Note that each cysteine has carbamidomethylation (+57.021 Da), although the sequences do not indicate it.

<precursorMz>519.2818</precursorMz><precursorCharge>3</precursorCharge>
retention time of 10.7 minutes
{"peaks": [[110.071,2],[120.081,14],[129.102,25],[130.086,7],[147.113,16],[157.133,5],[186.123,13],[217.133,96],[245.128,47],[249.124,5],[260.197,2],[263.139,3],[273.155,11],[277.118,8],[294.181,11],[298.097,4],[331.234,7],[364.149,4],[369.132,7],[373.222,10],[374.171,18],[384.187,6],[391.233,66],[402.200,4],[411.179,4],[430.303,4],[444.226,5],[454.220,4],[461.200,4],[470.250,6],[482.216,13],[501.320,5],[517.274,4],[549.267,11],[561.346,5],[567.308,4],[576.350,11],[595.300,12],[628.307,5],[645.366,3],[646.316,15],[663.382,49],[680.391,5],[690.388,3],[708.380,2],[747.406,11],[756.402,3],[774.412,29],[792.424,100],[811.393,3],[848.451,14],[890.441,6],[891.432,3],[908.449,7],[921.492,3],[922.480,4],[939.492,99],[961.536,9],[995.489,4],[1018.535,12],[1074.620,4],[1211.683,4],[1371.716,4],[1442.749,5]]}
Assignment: LACHILTGEMVAIK (0.99)
PTMs: only the fixed ones | Calculated mass: 1554.8262 Da | Intensity explained: 20% | Bonds covered: 13 of 13 | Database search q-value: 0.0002 | Neutral mass: 1554.824 Da | Order not fixed by the main ion series: none
Assignments: y1 +K 147.11 | y2 +I 260.20 | y3 +A 331.23 | y4 +V 430.30 | y5 +M 561.35 | y6 +E 690.39 | y7 +G 747.41 | y8 +T 848.45 | y9 +L 961.54 | y10 +I 1074.62 | y11 +H 1211.68 | y12 +C 1371.72 | y13 +A 1442.75 | b4 482.22 | b5 +I 595.30 | b6 +L 708.38 | b9 +TGE 995.49 | y1-H2O 129.10 | y1-NH3 130.09 | a2 157.13 | a4 454.22 | a5 567.31 | a6 680.39 | imm(H) 110.07

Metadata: Protein cleavage by trypsin. Measurements were performed with Orbitrap Fusion Lumos as the instrument.